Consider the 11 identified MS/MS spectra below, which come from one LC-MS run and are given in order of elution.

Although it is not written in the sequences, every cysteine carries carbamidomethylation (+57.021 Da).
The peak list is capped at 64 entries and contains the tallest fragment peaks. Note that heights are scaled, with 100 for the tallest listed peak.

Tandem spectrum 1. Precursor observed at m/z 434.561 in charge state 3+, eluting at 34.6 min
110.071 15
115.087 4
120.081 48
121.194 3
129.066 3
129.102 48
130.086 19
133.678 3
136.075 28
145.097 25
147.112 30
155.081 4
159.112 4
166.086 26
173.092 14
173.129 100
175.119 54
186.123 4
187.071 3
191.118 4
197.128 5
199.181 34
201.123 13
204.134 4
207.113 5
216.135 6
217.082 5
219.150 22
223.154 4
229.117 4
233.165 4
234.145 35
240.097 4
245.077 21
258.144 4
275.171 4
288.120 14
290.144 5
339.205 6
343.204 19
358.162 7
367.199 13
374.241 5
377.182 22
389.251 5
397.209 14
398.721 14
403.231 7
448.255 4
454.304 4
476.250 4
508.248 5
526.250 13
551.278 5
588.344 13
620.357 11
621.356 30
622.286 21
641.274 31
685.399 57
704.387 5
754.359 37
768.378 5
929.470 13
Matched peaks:
y1 +R: 175.119
y2 +D: 290.144
y3 +I: 403.231
y5 +GK: 588.344
y6 +P: 685.399
y6^2+: 343.204
y8 +DE: 929.470
y10^2+ +TA: 551.278
b2 +SL: 201.123
y7-H2O^2+: 398.721
a2: 173.129
int. TAD: 288.120
Best candidate: SLTADEPGKIDR
Confidence: 0.99

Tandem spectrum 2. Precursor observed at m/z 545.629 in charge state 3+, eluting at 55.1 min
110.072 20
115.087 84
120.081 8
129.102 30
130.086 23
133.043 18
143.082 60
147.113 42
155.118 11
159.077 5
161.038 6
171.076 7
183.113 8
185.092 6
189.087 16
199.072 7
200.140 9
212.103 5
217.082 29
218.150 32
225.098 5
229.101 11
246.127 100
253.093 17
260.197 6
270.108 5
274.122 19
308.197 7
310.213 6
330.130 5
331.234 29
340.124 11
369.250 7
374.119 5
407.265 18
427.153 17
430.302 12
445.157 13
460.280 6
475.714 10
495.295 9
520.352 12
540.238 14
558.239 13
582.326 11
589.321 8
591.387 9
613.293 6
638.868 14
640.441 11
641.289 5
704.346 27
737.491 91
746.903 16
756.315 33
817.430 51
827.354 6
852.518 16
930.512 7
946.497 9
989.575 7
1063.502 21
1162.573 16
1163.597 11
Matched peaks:
y1 +K: 147.113
y2 +A: 218.150
y3 +L: 331.234
y4 +V: 430.302
y6 +PI: 640.441
y7 +P: 737.491
y7^2+: 369.250
y8 +D: 852.518
y9 +H: 989.575
y9^2+: 495.295
y11^2+ +SS: 582.326
y12^2+ +L: 638.868
y14^2+ +SE: 746.903
b2 +AA: 143.082
y1-H2O: 129.102
y1-NH3: 130.086
y2-H2O: 200.140
b3-H2O: 212.103
a2: 115.087
int. AS: 159.077
int. SE-CO: 189.087
int. SE-H2O: 199.072
int. SE: 217.082
int. SH: 225.098
int. HD: 253.093
int. PPI: 308.197
int. PIV: 310.213
int. SHD: 340.124
int. PPIV: 407.265
int. PPIVL: 520.352
int. PPIVLA: 591.387
imm. H: 110.072
Best candidate: AASELSSHDPPIVLAK
Confidence: 0.99

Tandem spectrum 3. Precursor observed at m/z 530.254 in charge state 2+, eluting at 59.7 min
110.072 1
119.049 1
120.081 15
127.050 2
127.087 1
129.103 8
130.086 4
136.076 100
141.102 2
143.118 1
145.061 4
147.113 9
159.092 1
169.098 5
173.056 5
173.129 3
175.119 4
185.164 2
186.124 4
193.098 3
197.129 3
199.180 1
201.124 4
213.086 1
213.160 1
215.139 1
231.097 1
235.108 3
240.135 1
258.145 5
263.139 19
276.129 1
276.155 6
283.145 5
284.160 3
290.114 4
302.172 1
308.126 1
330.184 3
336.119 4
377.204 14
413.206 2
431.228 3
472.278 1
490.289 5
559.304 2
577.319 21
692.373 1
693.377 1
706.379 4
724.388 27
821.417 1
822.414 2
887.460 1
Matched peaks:
y1 +K: 147.113
y2 +E: 276.155
y3 +T: 377.204
y4 +L: 490.289
y5 +S: 577.319
y6 +F: 724.388
b2 +DG: 173.056
b3 +Y: 336.119
y1-H2O: 129.103
y1-NH3: 130.086
y2-H2O: 258.145
y4-H2O: 472.278
y5-H2O: 559.304
y6-H2O: 706.379
a2: 145.061
a3: 308.126
int. SL-CO: 173.129
int. LT-H2O: 197.129
int. SL: 201.124
int. TE-H2O: 213.086
int. LT: 215.139
int. TE: 231.097
int. FS: 235.108
int. SLT-H2O: 284.160
int. SLT: 302.172
imm. F: 120.081
imm. Y: 136.076
Best candidate: DGYFSLTEK
Confidence: 0.99

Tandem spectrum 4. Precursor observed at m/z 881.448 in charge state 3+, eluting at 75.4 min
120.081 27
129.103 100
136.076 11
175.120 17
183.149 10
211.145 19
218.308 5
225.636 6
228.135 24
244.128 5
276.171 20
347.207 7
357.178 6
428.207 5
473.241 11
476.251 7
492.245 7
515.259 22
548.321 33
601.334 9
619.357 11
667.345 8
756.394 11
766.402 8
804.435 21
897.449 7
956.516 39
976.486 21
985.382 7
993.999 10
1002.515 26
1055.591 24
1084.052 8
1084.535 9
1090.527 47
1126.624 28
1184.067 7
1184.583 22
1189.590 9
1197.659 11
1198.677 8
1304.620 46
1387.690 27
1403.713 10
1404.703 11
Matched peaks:
y1 +R: 175.120
y4 +PLY: 548.321
y5 +A: 619.357
y7 +NA: 804.435
y9 +GD: 976.486
y10 +N: 1090.527
y11 +V: 1189.590
y12 +D: 1304.620
y13 +V: 1403.713
y14^2+ +K: 766.402
y16^2+ +FD: 897.449
y18^2+ +PI: 1002.515
y19^2+ +Y: 1084.052
y21^2+ +AE: 1184.067
b2 +FK: 276.171
b3 +A: 347.207
b4 +E: 476.251
y18-NH3^2+: 993.999
int. PI-CO: 183.149
int. PI: 211.145
int. DK: 244.128
int. PIFD: 473.241
int. KAEY: 492.245
int. PIFDK: 601.334
imm. F: 120.081
imm. Y: 136.076
Best candidate: FKAEYPIFDKVDVNGDNAAPLYR
Confidence: 0.99

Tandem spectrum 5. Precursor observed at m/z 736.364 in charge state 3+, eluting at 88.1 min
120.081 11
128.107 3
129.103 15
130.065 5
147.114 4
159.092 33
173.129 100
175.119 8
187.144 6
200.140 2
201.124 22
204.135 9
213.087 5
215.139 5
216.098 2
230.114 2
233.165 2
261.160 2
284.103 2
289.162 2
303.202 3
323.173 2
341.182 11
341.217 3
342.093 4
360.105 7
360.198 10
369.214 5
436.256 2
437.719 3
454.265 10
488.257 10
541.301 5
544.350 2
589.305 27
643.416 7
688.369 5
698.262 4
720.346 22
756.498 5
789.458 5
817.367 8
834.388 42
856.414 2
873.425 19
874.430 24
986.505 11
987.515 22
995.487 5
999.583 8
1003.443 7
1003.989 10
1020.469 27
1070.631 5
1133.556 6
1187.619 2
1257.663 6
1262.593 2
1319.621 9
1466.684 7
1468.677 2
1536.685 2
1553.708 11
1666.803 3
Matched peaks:
y1 +R: 175.119
y2 +N: 289.162
y3 +A: 360.198
y4 +Q: 488.257
y5 +T: 589.305
y6 +M: 720.346
y7 +N: 834.388
y8 +W: 1020.469
y9 +L: 1133.556
y10 +E: 1262.593
y11 +G: 1319.621
y12 +F: 1466.684
y13 +S: 1553.708
y14 +L: 1666.803
y17^2+ +PDK: 1003.989
b2 +TV: 201.124
b5 +PDK: 541.301
b11: 1187.619
y7-NH3: 817.367
y8-NH3: 1003.443
y13-NH3: 1536.685
y17-NH3^2+: 995.487
a2: 173.129
int. PD: 213.087
int. TQ: 230.114
int. PDK: 341.182
int. PDKL: 454.265
int. PDKLSF: 688.369
imm. F: 120.081
imm. W: 159.092
Best candidate: TVPDKLSFGELWNMTQANR
Confidence: 0.90
Apparently also in the isolation window: EDDLNEIVQLVGK [z=2] - y1 147.114, y2 204.135, y3 303.202, b3 360.105, y6 643.416, y7 756.498, y9 999.583

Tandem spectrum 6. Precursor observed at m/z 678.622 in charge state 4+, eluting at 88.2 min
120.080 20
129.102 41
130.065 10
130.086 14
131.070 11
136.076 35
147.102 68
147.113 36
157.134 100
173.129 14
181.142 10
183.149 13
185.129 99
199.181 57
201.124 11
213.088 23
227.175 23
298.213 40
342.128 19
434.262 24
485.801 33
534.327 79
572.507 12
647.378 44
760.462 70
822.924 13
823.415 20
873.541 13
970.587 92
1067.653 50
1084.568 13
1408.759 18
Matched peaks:
y1 +K: 147.113
y4 +SSL: 434.262
y6 +NV: 647.378
y7 +L: 760.462
y8 +L: 873.541
y9 +P: 970.587
y9^2+: 485.801
y10 +P: 1067.653
y10^2+: 534.327
y13 +PDE: 1408.759
b2 +LA: 185.129
b3 +L: 298.213
b14^2+: 822.924
y1-H2O: 129.102
y1-NH3: 130.086
a2: 157.134
int. SL-CO: 173.129
int. LI-CO: 199.181
int. SL: 201.124
int. PD: 213.088
int. LI: 227.175
int. PDE: 342.128
imm. F: 120.080
imm. Y: 136.076
Best candidate: LALIFSHTEKYPDEPPLLNVSSLK
Confidence: 0.90

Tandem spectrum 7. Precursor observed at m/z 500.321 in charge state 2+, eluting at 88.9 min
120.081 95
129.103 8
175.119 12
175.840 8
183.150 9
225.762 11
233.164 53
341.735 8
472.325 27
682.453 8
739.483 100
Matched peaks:
y1 +R: 175.119
y4 +AIL: 472.325
y6 +PI: 682.453
y6^2+: 341.735
y7 +G: 739.483
a2: 233.164
imm. F: 120.081
Best candidate: FLGPIAILR
Confidence: 0.99

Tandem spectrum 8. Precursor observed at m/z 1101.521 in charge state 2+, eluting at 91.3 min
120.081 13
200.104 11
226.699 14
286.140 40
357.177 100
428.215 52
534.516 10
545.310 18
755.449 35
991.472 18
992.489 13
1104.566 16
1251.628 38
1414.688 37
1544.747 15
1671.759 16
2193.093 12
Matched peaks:
y9: 991.472
y10 +L: 1104.566
y11 +F: 1251.628
y12 +Y: 1414.688
b2 +AQ: 200.104
int. GDI: 286.140
imm. F: 120.081
Best candidate: AQSMIQEYFLSGDIEEVSR
Confidence: 0.90

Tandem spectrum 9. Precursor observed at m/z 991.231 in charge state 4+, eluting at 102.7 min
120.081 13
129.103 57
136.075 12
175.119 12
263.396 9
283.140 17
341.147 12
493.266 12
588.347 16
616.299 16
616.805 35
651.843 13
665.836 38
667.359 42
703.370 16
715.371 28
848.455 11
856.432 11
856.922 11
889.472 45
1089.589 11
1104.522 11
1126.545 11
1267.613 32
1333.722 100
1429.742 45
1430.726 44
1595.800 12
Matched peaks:
y1 +R: 175.119
y5: 588.347
y6 +D: 703.370
y8 +SV: 889.472
y10 +SL: 1089.589
y12 +PF: 1333.722
y12^2+: 667.359
y14 +FD: 1595.800
b8: 848.455
b9^2+ +H: 493.266
b11^2+ +MD: 616.299
b12^2+ +V: 665.836
b13 +V: 1429.742
b13^2+: 715.371
b16^2+ +PAN: 856.432
y13-H2O: 1430.726
int. PAN: 283.140
int. PDQ: 341.147
imm. F: 120.081
Best candidate: KVVSFVGMHMDVVPANPDQWEFDPFSLSVDGDKLR
Confidence: 0.90

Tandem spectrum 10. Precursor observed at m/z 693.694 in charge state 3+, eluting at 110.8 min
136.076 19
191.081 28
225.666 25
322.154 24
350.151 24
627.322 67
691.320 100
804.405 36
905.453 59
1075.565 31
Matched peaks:
y6: 691.320
y7 +L: 804.405
y10 +GTL: 1075.565
b2 +YW: 350.151
b7: 905.453
y6-CH4SO: 627.322
a2: 322.154
imm. Y: 136.076
Best candidate: YWQVTNLVGTLLGNTRPM(+15.99)
Confidence: 0.90

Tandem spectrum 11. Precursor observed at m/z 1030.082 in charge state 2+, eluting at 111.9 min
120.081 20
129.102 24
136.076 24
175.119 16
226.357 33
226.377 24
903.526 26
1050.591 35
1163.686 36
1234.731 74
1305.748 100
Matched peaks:
y1 +R: 175.119
y9: 903.526
y10 +F: 1050.591
y11 +L: 1163.686
y12 +A: 1234.731
y13 +A: 1305.748
imm. F: 120.081
Best candidate: IVQQEGVAALFSGISATVLR
Confidence: 0.90

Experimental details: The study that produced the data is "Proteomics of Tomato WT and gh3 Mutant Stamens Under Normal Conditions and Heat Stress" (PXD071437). Derived from Solanum lycopersicum. Recorded for this sample: strain: Micro-Tom; material: stamens from 10 mm floral buds. enzyme=trypsin. The instrument used was Q Exactive.